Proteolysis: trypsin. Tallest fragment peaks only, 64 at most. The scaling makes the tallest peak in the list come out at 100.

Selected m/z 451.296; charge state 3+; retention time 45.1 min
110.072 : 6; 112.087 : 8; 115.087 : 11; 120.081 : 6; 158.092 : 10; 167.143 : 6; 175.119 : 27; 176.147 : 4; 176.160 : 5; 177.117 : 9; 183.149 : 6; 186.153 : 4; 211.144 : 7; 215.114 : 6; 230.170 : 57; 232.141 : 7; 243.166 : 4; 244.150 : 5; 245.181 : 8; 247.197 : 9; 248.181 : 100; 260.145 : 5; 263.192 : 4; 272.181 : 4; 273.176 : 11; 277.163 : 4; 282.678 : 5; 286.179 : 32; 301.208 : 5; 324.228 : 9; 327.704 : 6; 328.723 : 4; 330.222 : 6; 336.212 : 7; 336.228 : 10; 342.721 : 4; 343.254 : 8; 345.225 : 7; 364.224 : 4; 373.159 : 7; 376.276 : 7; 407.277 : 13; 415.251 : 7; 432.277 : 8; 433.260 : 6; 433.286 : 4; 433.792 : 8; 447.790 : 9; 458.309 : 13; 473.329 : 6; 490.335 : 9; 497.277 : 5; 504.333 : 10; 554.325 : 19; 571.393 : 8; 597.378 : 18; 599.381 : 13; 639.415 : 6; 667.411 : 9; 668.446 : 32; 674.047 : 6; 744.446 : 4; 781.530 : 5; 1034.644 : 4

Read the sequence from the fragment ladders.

The neutral mass calculated from the precursor m/z 451.296 and charge 3+ is 1350.866 Da.

The y-ion series, read from the C-terminus, with a start of 19.018 (water plus a proton):
y1 175.119: +156.101 = R
y2 232.141: +57.022 = G
y3 345.225: +113.084 = L/I
y4 458.309: +113.084 = L/I
y5 571.393: +113.084 = L/I
y6 668.446: +97.053 = P
y7 781.530: +113.084 = L/I
MH+ minus the last y ion: 570.34 = an open gap

b ions, from the N-terminus, starting at a proton (1.007):
b1 301.208: +300.201 = A with the terminal +229.16
b? 415.251: +114.043 = possibly N, or G + G

The complement of y 781.530 lies 156.10 from b 415.251: R

These singly charged ions give only part of the sequence: [TMT6plex]-A{114.043}RLPLLLGR. I and L are not distinguished.

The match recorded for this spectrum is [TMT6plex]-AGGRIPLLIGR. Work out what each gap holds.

The gap of 114.043 is GG, calculated 114.043.
The peptide's calculated mass is 1350.866 Da.

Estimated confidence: 99%
Identified fragments:
  175.12 y1
  232.14 y2
  345.23 y3
  458.31 y4
  571.39 y5
  668.45 y6
  781.53 y7
  301.21 b1
  415.25 b3
  286.18 b4 2+
  342.72 b5 2+
  447.79 b7 2+
  504.33 b8 2+
  158.09 y1-NH3
  215.11 y2-NH3
  1034.64 y10-NH3
  554.33 b4-NH3
  667.41 b5-NH3
  324.23 internal IPL
  112.09 immonium R-NH3
  230.17 tag ion